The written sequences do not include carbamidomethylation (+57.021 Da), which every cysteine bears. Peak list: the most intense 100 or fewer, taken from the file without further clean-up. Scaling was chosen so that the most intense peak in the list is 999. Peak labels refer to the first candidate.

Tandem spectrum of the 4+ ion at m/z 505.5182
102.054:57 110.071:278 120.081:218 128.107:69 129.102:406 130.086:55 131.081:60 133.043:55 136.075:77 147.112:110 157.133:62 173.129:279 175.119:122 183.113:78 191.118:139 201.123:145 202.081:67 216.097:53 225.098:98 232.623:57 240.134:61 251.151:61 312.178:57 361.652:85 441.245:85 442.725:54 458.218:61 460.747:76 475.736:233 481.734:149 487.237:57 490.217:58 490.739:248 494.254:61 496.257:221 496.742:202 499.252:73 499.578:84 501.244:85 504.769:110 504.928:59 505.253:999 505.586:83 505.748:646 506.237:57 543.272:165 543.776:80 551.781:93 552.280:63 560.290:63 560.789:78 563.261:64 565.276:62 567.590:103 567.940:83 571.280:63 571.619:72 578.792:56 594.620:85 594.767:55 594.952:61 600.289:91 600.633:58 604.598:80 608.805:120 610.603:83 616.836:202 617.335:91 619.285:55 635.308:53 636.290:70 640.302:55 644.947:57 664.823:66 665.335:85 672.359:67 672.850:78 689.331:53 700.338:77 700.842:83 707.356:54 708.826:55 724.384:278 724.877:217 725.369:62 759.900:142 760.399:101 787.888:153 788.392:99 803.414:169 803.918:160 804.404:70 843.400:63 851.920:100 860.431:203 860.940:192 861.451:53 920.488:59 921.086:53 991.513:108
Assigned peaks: a(2) at 173.13, y(13)(2+) at 724.38, immonium H at 110.07, y(9)(2+) at 496.26, y(16)(2+) at 860.43, y(11)(2+) at 616.84, y(16)(2+) M+1 at 860.94, y(15)(2+) at 803.41, y(15)(2+) M+1 at 803.92, b(2) at 201.12, y(14)(2+) at 759.90, y(1) at 175.12, y(9) at 991.51, y(14)(2+) M+1 at 760.40, y(16)-NH3(2+) at 851.92, y(10)-NH3(2+) at 551.78, y(11)(2+) M+1 at 617.34, internal QLQA at 441.25, y(10)(2+) M+1 at 560.79, b(2)-H2O at 183.11, y(8)(2+) at 460.75, y(12)-NH3(2+) at 672.36, y(10)-NH3(2+) M+1 at 552.28, y(10)(2+) at 560.29, y(8) at 920.49, y(2) at 312.18
Likeliest peptide: VTVNSASQLQAHNTGAKHR
Probability: 99%
Mods: none
Chemical formula: C83H139N31O28
Monoisotopic mass: 2018.0406 Da
Error: +1.5 ppm
Explained intensity: 30%
Bond coverage: 11 of 18

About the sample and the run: Sample conditions: run type: standard. For these spectra the fragmentation method was HCD. Material: synthetic peptides.